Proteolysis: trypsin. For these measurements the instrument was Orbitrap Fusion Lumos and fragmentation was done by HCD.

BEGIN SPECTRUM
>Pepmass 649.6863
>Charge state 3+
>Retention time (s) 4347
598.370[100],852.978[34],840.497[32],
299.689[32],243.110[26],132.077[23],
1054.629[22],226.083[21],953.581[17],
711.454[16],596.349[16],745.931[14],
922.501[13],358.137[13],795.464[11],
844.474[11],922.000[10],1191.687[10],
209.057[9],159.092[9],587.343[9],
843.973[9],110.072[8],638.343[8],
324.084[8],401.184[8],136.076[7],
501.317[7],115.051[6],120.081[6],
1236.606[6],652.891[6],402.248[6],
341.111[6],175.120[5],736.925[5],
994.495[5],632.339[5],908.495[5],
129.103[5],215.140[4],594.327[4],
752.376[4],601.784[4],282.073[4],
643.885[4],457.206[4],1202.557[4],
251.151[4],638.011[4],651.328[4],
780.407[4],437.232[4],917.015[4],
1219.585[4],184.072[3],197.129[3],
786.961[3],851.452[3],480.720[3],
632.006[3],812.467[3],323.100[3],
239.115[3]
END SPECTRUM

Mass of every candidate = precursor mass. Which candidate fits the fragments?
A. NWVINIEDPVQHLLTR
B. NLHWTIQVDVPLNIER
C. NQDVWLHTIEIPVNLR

NQDVWLHTIEIPVNLR, listed as C. The number of matched b and y ions is 2 for A, 3 for B and 20 for C.

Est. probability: 99%
Fragment annotation:
175.120	y1
402.248	y3
501.317	y4
598.370	y5
299.689	y5(2+)
711.454	y6
840.497	y7
953.581	y8
1054.629	y9
1191.687	y10
596.349	y10(2+)
652.891	y11(2+)
745.931	y12(2+)
795.464	y13(2+)
852.978	y14(2+)
917.015	y15(2+)
243.110	b2
358.137	b3
457.206	b4
1236.606	b10
587.343	y10-H2O(2+)
643.885	y11-H2O(2+)
736.925	y12-H2O(2+)
843.973	y14-H2O(2+)
908.495	y15-NH3(2+)
226.083	b2-NH3
341.111	b3-NH3
1219.585	b10-NH3
197.129	internal-PV
215.140	internal-TI
239.115	internal-HT
251.151	internal-LH
401.184	internal-DVW
437.232	internal-WLH
110.072	immonium H
159.092	immonium W
844.474	y14-H2O(2+) M+1